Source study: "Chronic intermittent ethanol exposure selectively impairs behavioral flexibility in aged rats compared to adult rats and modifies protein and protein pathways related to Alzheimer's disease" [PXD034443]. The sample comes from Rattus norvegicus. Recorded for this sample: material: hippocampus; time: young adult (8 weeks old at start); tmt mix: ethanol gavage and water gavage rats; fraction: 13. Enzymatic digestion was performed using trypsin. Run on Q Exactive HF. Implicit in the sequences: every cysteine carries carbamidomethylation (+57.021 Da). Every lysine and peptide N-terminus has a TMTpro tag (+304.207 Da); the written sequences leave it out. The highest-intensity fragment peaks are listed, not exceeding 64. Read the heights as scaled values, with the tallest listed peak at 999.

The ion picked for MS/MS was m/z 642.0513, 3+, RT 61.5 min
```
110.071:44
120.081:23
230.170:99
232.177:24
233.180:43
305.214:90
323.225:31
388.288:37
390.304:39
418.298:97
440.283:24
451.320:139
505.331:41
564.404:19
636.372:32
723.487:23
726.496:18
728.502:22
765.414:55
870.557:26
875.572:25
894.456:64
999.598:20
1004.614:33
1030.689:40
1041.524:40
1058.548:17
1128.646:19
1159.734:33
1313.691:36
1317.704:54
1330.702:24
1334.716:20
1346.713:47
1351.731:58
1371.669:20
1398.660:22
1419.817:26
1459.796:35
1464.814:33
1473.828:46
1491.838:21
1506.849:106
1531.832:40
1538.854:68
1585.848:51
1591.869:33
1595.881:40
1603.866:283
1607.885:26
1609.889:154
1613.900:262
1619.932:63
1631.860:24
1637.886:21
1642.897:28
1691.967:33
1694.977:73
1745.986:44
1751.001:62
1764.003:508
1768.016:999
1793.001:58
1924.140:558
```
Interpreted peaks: y1 +K 451.320, y3 +FK 1030.689, y4 +E 1159.734, y6 +ME 1419.817, y7 +S 1506.849, b1 +L 418.298, b2 +S 505.331, b3 +M 636.372, b4 +E 765.414, b5 +E 894.456, b6 +F 1041.524, b7 +K 1473.828, a1 390.304, p 1924.140, immonium F 120.081, intact tag 305.214
Proposed peptide: LSMEEFKK
Estimated confidence: secure, 99%
Next best: none close
Modifications: only the fixed ones
Elemental formula: C69[13C]21H149N13[15N]6O23S
Monoisotopic mass: 1923.1321 Da
Explained intensity: 28%
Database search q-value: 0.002
Precursor neutral mass: 1923.132 Da
Order not fixed by the main ion series: none